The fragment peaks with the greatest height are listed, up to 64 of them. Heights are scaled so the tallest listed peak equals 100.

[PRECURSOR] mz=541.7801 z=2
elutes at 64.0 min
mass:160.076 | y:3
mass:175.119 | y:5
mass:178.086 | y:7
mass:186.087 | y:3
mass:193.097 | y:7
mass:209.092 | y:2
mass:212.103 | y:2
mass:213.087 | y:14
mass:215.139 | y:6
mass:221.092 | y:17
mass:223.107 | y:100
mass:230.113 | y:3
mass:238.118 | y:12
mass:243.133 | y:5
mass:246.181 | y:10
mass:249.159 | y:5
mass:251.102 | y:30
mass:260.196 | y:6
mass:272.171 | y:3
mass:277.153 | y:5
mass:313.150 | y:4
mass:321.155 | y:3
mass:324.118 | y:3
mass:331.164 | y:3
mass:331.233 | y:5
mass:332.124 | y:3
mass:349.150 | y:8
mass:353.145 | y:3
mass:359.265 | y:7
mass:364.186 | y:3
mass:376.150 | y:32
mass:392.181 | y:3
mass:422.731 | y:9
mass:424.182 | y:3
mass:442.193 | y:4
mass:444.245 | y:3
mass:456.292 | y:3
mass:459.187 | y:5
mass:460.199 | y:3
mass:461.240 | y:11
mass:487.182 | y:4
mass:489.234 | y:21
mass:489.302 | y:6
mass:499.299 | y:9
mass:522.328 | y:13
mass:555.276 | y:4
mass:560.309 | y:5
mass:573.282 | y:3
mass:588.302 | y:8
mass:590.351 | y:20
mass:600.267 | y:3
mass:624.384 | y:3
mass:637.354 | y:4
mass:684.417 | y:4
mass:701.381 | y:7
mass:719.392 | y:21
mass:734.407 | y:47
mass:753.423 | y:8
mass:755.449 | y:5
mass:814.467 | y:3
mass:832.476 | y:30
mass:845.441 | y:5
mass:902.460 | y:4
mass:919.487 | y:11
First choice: YGQPDYLVK (confident)
PTMs: none; Elemental formula: C51H75N11O15; Theoretical neutral mass: 1081.5444 Da; Precursor mass error: +1.1 ppm; Backbone bonds with an ion: 7 of 8; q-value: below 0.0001; Species: Ruegeria pomeroyi; Observed mass: 1081.546 Da
Assignments: 193.097 = a2; 221.092 = b2; 246.181 = y2; 321.155 = a3; 332.124 = b3-NH3; 349.150 = b3; 359.265 = y3; 376.150 = int. PDY; 392.181 = int. DYL; 422.731 = y7-H2O++; 489.234 = int. PDYL; 522.328 = y4; 588.302 = int. PDYLV; 637.354 = y5; 734.407 = y6; 845.441 = y7-NH3; 902.460 = y8-NH3; 919.487 = y8

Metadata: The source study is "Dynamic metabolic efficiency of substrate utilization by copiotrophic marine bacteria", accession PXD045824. Species listed for the study: Alteromonas macleodii and Ruegeria pomeroyi DSS-3. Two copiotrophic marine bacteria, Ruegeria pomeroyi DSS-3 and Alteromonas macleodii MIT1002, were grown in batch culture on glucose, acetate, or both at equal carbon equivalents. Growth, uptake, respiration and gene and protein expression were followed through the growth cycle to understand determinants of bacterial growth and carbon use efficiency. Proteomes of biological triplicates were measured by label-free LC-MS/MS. Recorded for this sample: strain: DSS-3; material: cells; medium: acetate. Protease used: trypsin. Measured on Orbitrap Fusion.